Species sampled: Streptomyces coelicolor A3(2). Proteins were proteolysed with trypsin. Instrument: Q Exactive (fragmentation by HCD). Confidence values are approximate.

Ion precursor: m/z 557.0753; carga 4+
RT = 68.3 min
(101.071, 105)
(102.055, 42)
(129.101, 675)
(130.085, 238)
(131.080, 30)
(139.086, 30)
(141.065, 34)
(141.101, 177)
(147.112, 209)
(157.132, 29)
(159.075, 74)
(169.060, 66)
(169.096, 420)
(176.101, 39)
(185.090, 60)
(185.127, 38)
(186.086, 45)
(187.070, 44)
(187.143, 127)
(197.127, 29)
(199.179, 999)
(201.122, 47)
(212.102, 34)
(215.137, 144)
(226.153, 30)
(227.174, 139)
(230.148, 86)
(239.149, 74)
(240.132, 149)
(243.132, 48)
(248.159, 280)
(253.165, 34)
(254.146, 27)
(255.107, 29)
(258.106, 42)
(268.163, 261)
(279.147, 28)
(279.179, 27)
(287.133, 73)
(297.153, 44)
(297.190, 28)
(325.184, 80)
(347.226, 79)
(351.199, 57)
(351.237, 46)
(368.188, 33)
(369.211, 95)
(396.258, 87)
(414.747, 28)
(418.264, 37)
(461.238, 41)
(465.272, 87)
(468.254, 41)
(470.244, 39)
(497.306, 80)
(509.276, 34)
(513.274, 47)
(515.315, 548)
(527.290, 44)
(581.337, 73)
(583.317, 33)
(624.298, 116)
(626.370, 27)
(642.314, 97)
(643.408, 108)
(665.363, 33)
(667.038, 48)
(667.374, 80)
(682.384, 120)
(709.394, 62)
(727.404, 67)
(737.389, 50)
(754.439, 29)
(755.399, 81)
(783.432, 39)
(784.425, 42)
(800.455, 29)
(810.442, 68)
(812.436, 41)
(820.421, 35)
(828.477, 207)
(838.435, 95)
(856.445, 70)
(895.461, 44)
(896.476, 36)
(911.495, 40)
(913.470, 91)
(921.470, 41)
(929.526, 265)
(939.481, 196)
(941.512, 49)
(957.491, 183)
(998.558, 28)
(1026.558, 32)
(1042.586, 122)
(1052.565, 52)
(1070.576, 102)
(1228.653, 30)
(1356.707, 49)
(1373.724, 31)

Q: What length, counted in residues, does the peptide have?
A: Residue count: 21.

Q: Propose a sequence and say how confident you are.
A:
* LIEGAIRDLTTITGQKPAVTK [99%]

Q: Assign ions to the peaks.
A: imm(Q) = 101.07 | imm(E) = 102.06 | y1-H2O = 129.10 | y1-NH3 = 130.09 | y1 = 147.11 | a2 = 199.18 | y4-NH3^2 = 201.12 | b2 = 227.17 | y2-H2O = 230.15 | y2 = 248.16 | int EGA = 258.11 | int PAV = 268.16 | int TGQ = 287.13 | int KPA = 297.19 | y3 = 347.23 | int PAVT = 369.21 | int KPAV = 396.26 | y8^2 = 414.75 | y4 = 418.26 | y9^2 = 465.27 | y5-H2O = 497.31 | y5 = 515.32 | y16^3 = 581.34 | y6 = 643.41 | y19^3 = 667.04 | y19^3 M+1 = 667.37 | y7-NH3 = 754.44 | b15-NH3^2 = 783.43 | y9 = 929.53

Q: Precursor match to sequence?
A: Expected m/z 557.0770; deviation -3.1 ppm.

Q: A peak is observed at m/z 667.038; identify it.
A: The signal at m/z 667.038 is annotated y19^3: the last 19 residues (EGAIRDLTTITGQKPAVTK), charge 3+.